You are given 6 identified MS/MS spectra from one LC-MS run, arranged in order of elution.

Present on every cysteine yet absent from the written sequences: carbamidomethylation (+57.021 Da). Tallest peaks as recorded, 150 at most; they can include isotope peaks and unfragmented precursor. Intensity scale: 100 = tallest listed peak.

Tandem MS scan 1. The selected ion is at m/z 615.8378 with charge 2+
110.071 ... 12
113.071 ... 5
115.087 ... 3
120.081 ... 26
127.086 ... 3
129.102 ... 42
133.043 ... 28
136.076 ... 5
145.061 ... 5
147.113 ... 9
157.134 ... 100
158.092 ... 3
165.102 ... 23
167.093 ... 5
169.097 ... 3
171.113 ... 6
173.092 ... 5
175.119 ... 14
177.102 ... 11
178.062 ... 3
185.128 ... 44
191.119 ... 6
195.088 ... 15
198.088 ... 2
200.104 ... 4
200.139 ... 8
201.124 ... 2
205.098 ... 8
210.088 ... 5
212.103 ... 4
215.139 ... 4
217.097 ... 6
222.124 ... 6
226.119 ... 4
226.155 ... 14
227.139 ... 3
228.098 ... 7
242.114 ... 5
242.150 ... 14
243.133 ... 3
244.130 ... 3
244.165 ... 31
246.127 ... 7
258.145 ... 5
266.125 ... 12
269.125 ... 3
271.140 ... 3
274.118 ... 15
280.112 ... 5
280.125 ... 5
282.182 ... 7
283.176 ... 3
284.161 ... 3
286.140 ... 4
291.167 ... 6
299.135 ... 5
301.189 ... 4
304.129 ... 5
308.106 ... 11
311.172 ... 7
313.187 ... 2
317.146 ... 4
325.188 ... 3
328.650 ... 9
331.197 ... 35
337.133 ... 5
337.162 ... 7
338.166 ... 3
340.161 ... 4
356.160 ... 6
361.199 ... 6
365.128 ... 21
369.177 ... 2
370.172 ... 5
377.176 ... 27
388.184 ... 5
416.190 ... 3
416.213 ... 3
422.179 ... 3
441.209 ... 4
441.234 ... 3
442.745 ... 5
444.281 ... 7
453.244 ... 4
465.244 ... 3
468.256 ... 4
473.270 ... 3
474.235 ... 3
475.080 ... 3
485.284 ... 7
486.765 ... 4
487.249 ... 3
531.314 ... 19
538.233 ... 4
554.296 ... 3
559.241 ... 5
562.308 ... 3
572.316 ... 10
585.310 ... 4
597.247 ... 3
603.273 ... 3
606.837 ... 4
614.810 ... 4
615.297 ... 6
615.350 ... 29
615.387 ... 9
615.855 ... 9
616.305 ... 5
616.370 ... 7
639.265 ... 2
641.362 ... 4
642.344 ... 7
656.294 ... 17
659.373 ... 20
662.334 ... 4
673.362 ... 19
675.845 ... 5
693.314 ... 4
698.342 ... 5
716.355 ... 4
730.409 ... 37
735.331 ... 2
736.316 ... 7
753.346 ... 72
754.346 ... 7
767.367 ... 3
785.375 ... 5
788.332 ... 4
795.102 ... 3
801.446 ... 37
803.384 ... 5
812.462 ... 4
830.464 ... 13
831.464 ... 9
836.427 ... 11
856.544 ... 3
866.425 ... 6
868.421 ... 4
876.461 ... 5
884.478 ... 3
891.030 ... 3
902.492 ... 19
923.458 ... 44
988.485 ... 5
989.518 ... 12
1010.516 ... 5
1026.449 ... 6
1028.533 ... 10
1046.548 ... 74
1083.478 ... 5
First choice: ALGSTAAQSLSPK (confident)
Calculated mass: 1229.6616 Da; Intensity explained: 40%
Assigned peaks:
129.102: y1-H2O
147.113: y1
157.134: a2
185.128: b2
226.119: internal TAA-H2O
226.155: y2-H2O
227.139: y2-NH3
242.150: b3
244.130: internal TAA
244.165: y2
258.145: internal LGS
271.140: internal AAQ
311.172: b4-H2O
313.187: y3-H2O
317.146: internal GSTA
331.197: y3
416.213: internal QSLS
442.745: y9-H2O++
444.281: y4
531.314: y5
554.296: b7-H2O
606.837: precursor-H2O++
641.362: y6-H2O
642.344: y6-NH3
659.373: y6
730.409: y7
801.446: y8
884.478: y9-H2O
902.492: y9
989.518: y10
1028.533: y11-H2O
1046.548: y11

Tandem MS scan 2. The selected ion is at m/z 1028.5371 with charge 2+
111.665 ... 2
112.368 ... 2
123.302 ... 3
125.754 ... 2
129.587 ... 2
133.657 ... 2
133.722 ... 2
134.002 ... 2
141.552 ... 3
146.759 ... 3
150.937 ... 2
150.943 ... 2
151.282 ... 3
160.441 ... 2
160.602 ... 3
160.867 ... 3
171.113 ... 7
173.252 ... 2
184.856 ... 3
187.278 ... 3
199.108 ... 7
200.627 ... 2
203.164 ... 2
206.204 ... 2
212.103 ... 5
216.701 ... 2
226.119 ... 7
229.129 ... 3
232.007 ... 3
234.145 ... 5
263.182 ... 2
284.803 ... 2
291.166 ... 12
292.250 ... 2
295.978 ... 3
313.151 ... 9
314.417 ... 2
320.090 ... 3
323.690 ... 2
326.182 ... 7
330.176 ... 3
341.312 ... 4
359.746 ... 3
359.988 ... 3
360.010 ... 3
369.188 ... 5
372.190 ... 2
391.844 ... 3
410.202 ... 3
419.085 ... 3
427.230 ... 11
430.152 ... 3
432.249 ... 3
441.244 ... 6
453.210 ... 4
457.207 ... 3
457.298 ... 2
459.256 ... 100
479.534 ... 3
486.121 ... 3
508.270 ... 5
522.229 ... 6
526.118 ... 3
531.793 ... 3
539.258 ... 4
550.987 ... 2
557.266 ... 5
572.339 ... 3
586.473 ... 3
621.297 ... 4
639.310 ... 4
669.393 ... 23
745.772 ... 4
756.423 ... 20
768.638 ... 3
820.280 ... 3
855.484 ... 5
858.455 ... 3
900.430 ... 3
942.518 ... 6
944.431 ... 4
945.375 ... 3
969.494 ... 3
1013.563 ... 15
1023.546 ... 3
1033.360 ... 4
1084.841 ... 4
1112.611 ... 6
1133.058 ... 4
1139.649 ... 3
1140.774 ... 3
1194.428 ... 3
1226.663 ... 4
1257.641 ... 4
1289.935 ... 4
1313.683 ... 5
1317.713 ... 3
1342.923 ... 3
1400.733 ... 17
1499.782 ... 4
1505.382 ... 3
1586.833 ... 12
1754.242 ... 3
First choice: TPNR(cit)SVSSNVASVSPIPAGSK (confident)
Calculated mass: 2055.0596 Da; Intensity explained: 57%
Assigned peaks:
171.113: a2
199.108: b2
212.103: internal PN
226.119: internal PAG
234.145: y2
291.166: y3
313.151: b3
369.188: internal PNR(cit)
441.244: y5-H2O
453.210: b4-NH3
459.256: y5
539.258: b5-H2O
557.266: b5
572.339: y6
639.310: b6-NH3
669.393: y7
756.423: y8
855.484: y9
942.518: y10
944.431: b9
969.494: y20-NH3++
1013.563: y11
1112.611: y12
1226.663: y13
1313.683: y14
1400.733: y15
1499.782: y16
1586.833: y17

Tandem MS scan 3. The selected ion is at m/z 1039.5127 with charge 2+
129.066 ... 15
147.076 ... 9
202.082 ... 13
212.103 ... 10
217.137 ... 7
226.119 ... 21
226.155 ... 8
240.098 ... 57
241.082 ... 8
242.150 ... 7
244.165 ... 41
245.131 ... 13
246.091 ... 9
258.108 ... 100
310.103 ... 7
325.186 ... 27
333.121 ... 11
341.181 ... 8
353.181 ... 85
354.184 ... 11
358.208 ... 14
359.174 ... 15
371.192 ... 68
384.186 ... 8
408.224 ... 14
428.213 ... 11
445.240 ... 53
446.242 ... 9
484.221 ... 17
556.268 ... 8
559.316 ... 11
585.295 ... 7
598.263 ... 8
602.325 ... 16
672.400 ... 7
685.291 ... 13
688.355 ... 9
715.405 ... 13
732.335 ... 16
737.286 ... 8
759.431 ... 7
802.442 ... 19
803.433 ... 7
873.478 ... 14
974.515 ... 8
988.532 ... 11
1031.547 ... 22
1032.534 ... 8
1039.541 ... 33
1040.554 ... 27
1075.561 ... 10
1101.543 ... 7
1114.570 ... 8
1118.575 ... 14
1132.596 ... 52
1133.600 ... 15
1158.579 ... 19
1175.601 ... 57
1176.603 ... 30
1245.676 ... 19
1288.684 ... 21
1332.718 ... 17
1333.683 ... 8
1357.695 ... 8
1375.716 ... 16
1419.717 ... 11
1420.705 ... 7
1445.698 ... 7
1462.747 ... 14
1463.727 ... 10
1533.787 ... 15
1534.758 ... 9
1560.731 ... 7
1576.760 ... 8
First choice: EQLMNSSLGSGTASLR(cit)SNPK (confident)
Calculated mass: 2077.0110 Da; Intensity explained: 66%
Assigned peaks:
202.082: internal NS
212.103: internal NP
217.137: internal LM-CO
226.155: y2-H2O
240.098: b2-H2O
241.082: b2-NH3
242.150: internal QL
244.165: y2
245.131: internal LM
246.091: internal MN
258.108: b2
333.121: internal MNS
341.181: y3-NH3
353.181: b3-H2O
354.184: b3-H2O isotope
358.208: y3
359.174: internal LMN
371.192: b3
428.213: y4-NH3
445.240: y4
446.242: y4 isotope
484.221: b4-H2O
585.295: y5-NH3
598.263: b5-H2O
602.325: y5
685.291: b6-H2O
688.355: y14++
715.405: y6
802.442: y7
873.478: y8
1031.547: y10
1101.543: y11-NH3
1118.575: y11
1158.579: y12-NH3
1175.601: y12
1176.603: y12 isotope
1288.684: y13
1357.695: y14-H2O
1375.716: y14
1462.747: y15

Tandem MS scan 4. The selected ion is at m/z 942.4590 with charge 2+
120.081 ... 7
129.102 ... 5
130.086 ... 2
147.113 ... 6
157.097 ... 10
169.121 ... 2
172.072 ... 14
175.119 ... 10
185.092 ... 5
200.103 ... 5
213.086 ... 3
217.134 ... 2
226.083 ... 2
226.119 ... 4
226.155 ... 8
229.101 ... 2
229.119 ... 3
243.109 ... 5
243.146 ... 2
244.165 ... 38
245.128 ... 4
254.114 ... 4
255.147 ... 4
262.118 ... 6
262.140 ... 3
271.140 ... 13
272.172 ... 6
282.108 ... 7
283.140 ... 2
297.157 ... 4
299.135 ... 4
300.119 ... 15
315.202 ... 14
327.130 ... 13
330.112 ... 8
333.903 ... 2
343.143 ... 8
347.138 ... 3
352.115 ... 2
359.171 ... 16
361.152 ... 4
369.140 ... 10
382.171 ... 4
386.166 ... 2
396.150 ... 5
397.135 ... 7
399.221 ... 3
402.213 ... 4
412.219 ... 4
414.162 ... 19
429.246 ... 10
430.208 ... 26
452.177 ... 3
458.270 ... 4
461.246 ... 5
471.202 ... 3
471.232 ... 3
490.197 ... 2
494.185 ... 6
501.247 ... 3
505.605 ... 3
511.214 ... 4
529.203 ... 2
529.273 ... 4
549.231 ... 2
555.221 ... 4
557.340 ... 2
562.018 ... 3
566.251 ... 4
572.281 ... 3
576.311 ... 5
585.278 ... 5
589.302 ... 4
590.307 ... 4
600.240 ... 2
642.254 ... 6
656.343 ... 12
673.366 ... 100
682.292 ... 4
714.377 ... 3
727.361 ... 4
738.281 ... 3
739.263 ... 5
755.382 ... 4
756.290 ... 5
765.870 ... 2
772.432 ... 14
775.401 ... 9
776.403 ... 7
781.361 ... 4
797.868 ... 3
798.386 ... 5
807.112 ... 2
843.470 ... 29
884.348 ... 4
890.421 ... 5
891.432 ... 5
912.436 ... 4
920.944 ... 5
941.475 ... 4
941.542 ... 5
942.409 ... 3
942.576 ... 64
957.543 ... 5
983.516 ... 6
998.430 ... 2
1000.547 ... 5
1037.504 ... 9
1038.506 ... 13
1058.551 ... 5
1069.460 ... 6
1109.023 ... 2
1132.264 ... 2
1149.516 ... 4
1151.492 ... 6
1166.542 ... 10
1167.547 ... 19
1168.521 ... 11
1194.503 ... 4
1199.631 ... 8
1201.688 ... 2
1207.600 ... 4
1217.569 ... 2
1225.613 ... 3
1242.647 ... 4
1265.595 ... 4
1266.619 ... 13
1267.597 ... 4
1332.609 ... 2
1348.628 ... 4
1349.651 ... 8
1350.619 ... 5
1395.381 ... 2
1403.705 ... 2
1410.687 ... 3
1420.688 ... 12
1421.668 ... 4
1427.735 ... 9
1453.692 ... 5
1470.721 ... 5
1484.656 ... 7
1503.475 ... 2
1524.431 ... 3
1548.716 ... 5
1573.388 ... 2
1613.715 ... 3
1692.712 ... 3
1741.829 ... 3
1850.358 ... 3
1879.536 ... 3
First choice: SPDNPMNQR(cit)AVPFNAPK (confident)
Calculated mass: 1882.8996 Da; Intensity explained: 46%
Assigned peaks:
120.081: F immonium
129.102: y1-H2O
130.086: y1-NH3
147.113: y1
157.097: a2
185.092: b2
213.086: internal PD
217.134: internal PF-CO
226.155: y2-H2O
229.101: internal PM
243.109: internal NQ
244.165: y2
245.128: internal PF
262.118: internal FN
282.108: b3-H2O
283.140: internal NAP
300.119: b3
315.202: y3
327.130: internal PDN
343.143: internal NPM
359.171: internal PFN
386.166: a4
396.150: b4-H2O
397.135: b4-NH3
412.219: y4-NH3
414.162: b4
429.246: y4
430.208: internal PFNA
471.202: internal PMNQ
471.232: internal NQR(cit)A
494.185: b5-NH3
511.214: b5
555.221: internal PDNPM
576.311: y5
642.254: b6
656.343: y6-NH3
673.366: y6
727.361: y13-NH3++
738.281: b7-H2O
739.263: b7-NH3
756.290: b7
772.432: y7
843.470: y8
884.348: b8
890.421: y16-NH3++
1000.547: y9
1242.647: y11

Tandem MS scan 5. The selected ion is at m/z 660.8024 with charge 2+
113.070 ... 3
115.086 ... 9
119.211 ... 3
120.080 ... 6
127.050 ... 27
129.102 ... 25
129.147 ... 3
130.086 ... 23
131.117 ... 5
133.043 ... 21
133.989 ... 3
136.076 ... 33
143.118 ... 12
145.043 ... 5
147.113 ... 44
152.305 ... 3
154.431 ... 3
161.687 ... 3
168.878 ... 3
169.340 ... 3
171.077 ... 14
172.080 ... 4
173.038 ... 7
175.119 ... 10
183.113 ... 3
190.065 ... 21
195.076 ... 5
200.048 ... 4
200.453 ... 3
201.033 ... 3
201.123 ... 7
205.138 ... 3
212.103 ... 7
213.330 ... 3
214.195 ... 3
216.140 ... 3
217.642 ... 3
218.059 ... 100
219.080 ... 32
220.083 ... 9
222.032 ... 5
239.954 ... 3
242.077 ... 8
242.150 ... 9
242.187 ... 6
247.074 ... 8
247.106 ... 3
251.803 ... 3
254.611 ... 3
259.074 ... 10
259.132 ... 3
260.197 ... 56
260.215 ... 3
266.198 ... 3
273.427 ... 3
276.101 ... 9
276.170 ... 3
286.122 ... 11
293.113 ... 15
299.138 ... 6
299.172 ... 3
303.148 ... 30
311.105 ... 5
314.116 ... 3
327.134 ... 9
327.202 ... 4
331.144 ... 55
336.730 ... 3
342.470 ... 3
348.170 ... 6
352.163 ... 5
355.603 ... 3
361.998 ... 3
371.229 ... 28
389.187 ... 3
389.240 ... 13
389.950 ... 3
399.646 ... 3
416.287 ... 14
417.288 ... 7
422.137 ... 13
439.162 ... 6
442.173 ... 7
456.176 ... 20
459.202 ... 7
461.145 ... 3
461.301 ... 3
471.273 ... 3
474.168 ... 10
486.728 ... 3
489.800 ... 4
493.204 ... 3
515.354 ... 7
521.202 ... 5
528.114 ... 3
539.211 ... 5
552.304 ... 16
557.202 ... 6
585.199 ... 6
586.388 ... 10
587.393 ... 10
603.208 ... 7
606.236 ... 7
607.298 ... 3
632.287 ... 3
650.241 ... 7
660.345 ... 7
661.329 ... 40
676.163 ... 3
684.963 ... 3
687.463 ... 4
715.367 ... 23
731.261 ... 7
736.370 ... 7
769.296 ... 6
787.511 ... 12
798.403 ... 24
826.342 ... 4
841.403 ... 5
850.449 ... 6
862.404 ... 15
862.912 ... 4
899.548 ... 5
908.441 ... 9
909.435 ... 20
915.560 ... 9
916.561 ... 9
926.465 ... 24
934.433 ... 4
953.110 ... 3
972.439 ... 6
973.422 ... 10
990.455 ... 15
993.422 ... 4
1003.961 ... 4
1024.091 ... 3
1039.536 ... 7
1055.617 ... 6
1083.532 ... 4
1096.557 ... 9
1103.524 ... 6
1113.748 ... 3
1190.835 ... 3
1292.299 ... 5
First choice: CGIQM(ox)YYELK (confident)
Calculated mass: 1319.5890 Da; Intensity explained: 52%
Assigned peaks:
129.102: y1-H2O
130.086: y1-NH3
133.043: a1
136.076: Y immonium
147.113: y1
190.065: a2
200.048: b2-H2O
218.059: b2
242.150: internal IQ
242.187: y2-H2O
260.197: y2
276.101: internal QM(ox)
293.113: internal YE
299.138: internal YY-CO
299.172: internal GIQ
303.148: a3
311.105: internal M(ox)Y
327.134: internal YY
331.144: b3
371.229: y3-H2O
389.187: internal IQM(ox)
389.240: y3
439.162: internal QM(ox)Y
442.173: b4-NH3
456.176: internal YYE
459.202: b4
474.168: internal M(ox)YY
486.728: y7-H2O++
552.304: y4
603.208: internal M(ox)YYE
606.236: b5
715.367: y5
769.296: b6
798.403: y6-CH4SO
862.404: y6
926.465: y7-CH4SO
990.455: y7

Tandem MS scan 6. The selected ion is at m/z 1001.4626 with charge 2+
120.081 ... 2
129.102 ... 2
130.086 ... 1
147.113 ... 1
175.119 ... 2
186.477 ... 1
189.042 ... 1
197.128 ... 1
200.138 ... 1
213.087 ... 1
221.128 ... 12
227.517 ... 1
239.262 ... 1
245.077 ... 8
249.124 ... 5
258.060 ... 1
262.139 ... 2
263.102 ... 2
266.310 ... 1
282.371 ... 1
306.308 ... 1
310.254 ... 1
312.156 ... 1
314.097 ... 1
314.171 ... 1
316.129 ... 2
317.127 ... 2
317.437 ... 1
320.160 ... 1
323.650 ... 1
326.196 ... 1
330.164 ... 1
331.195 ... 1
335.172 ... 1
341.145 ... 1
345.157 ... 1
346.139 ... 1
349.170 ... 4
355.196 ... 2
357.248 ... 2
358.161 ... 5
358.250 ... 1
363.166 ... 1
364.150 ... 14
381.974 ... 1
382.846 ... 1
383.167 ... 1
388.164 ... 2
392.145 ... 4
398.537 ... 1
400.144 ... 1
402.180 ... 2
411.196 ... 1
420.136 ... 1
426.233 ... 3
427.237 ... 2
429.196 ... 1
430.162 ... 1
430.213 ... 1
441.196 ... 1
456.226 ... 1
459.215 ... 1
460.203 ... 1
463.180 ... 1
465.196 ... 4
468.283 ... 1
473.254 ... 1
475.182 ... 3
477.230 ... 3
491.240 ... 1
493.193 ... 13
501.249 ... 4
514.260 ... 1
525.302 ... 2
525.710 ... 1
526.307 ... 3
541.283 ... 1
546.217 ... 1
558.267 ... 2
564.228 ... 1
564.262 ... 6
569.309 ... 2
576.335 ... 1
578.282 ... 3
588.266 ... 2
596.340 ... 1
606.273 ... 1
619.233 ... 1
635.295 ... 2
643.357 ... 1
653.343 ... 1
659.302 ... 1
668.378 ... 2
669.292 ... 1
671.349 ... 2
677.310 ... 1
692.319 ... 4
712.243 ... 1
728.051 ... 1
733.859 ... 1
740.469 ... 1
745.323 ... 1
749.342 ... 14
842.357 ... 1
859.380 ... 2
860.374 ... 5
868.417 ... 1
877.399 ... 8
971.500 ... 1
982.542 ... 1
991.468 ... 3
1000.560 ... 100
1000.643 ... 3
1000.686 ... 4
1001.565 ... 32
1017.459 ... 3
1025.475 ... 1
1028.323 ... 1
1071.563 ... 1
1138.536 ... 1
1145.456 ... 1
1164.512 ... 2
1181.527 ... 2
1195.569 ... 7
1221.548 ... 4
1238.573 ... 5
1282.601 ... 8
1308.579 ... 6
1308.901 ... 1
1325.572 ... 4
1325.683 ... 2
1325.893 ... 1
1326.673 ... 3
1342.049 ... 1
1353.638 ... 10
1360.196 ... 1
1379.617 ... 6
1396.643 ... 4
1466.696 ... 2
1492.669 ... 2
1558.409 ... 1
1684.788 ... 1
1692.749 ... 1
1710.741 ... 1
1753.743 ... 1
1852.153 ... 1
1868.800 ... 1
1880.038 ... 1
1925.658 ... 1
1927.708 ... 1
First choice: TFDEIASGFR(cit)QGGASQSDK (probable); alternatively TFDEIASGFRQ(deam)GGASQSDK (unlikely)
Same sequence; the site is what is uncertain.
Calculated mass: 2000.9076 Da; Intensity explained: 37%
Assigned peaks, taking the likeliest candidate:
120.081: F immonium
129.102: y1-H2O
130.086: y1-NH3
147.113: y1
221.128: a2
245.077: internal DE
249.124: b2
262.139: y2
263.102: internal FD
314.171: internal EIA
346.139: b3-H2O
349.170: y3
358.161: internal DEI
363.166: internal ASGF
364.150: b3
392.145: internal FDE
429.196: internal DEIA
459.215: y4-H2O
460.203: y4-NH3
465.196: a4
475.182: b4-H2O
477.230: y4
493.193: b4
564.262: y5
578.282: a5
588.266: b5-H2O
606.273: b5
635.295: y6
659.302: b6-H2O
677.310: b6
692.319: y7
749.342: y8
860.374: y9-NH3
877.399: y9
1017.459: y10-NH3
1221.548: y12-NH3
1238.573: y12
1308.579: y13-NH3
1379.617: y14-NH3
1396.643: y14

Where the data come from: Source species: Homo sapiens. Sample conditions: clinical group: histologically normal; time: adult; material: retina; extract: basic reversed-phase peptide fractionation; method: basic reversed-phase fractionation, LTQ Orbitrap Elite; fraction: 07. Digest: trypsin. The experiment used HCD for fragmentation.